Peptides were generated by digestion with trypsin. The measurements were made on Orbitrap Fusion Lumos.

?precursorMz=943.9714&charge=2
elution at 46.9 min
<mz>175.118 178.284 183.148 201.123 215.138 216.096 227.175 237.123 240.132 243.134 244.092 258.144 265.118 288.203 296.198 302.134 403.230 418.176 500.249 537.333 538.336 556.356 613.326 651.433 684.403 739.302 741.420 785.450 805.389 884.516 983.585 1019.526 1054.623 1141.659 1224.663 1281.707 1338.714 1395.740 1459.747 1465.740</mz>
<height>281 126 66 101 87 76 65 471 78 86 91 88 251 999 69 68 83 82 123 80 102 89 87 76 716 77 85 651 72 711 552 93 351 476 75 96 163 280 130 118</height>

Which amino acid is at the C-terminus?
Arginine (R)

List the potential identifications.
TYYGGGM(+15.99)SAVVTPIADIR 99%

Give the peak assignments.
175.118 = y1, 201.123 = VT internal, 237.123 = a2, 240.132 = SAV-H2O internal, 258.144 = SAV internal, 265.118 = b2, 288.203 = y2, 403.230 = y3, 684.403 = y6, 785.450 = y7, 884.516 = y8, 983.585 = y9, 1054.623 = y10, 1141.659 = y11, 1281.707 = y13-CH4SO, 1459.747 = y15